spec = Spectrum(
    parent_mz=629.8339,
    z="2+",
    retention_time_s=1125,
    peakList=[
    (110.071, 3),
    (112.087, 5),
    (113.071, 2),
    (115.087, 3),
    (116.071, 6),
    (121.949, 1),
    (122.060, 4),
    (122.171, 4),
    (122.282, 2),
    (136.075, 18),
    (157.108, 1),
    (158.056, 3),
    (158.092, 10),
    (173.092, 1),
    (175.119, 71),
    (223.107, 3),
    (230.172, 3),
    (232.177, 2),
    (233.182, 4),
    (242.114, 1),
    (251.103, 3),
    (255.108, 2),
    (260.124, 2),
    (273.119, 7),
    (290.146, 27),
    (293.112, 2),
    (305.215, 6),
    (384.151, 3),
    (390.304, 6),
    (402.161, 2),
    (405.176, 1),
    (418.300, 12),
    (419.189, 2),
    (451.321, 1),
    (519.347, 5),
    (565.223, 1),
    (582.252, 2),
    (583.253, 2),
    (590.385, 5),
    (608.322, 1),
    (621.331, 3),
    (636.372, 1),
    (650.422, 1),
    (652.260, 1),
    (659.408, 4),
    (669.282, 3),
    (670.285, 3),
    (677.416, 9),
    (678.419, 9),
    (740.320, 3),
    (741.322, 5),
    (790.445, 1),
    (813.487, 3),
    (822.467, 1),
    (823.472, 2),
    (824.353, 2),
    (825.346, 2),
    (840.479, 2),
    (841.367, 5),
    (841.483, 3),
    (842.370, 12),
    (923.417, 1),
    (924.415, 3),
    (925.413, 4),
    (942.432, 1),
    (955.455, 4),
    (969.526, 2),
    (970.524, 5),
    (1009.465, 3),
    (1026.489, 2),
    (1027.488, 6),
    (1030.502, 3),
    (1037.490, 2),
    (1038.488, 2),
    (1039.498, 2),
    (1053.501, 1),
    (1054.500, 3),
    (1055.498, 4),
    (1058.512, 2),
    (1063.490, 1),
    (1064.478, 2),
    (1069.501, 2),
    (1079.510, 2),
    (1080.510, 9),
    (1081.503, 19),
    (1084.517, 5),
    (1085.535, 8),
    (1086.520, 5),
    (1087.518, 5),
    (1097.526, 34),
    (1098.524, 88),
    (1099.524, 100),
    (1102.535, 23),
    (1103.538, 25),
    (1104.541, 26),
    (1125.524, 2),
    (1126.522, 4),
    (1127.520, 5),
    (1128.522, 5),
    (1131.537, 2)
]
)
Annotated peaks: 112.087 immonium R-NH3 | 136.075 immonium Y | 157.108 y1-H2O | 158.092 y1-NH3 | 175.119 y1 | 242.114 int TAS-H2O | 260.124 int TAS | 273.119 y2-NH3 | 290.146 y2 | 305.215 tag ion | 390.304 a1 | 402.161 y3-NH3 | 418.300 b1 | 419.189 y3 | 519.347 b2 | 565.223 y4-NH3 | 582.252 y4 | 590.385 b3 | 652.260 y5-NH3 | 659.408 b4-H2O | 669.282 y5 | 677.416 b4 | 740.320 y6 | 822.467 b5-H2O | 840.479 b5 | 841.367 y7 | 969.526 b6
Possible peptides:
#1 (tmtpro)-ITASYEDR (99%)
Mods: a TMTpro tag on the N-terminus; Elemental formula: C48[13C]7H88N12[15N]2O19; Calculated monoisotopic mass: 1257.6526 Da; Precursor mass error: +0.5 ppm; Matched intensity: 29%; Bonds covered: 7 of 7; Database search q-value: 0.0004; Taxon: Homo sapiens; Observed mass: 1257.653 Da; Order not fixed by the main ion series: none

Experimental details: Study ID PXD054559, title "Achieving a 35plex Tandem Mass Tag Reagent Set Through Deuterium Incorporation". The analysed material came from Homo sapiens. The digestion used trypsin. Dissociation method: HCD.